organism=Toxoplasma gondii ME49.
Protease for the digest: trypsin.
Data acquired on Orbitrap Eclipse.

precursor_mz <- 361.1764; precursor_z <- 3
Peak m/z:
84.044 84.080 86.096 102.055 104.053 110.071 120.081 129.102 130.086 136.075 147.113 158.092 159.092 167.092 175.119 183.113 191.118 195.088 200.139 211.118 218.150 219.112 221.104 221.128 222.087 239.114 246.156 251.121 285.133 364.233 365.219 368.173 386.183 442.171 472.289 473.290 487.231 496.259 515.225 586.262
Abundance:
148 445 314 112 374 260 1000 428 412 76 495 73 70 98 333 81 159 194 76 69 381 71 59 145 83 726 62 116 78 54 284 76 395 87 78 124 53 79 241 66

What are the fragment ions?
147.113 -> y1 +K; 218.150 -> y2 +A; 365.219 -> y3 +F; 183.113 -> y3 2+; 496.259 -> y4 +M; 239.114 -> b2 +TH; 386.183 -> b3 +F; 515.225 -> b4 +E; 586.262 -> b5 +A; 129.102 -> y1-H2O; 130.086 -> y1-NH3; 200.139 -> y2-H2O; 221.104 -> b2-H2O; 368.173 -> b3-H2O; 211.118 -> a2; 487.231 -> a4; 191.118 -> FA-CO internal; 219.112 -> FA internal; 285.133 -> HF internal; 84.044 -> imm(E-H2O); 84.080 -> imm(K-NH3); 102.055 -> imm(E); 104.053 -> imm(M); 110.071 -> imm(H); 120.081 -> imm(F)

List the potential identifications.
THFEAMFAK
Certainty: near certain, 99%

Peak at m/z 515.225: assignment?
The identity of the m/z 515.225 peak is b4: the first 4 residues (THFE), charge 1+.

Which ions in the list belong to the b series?
b2, b3, b4 and b5.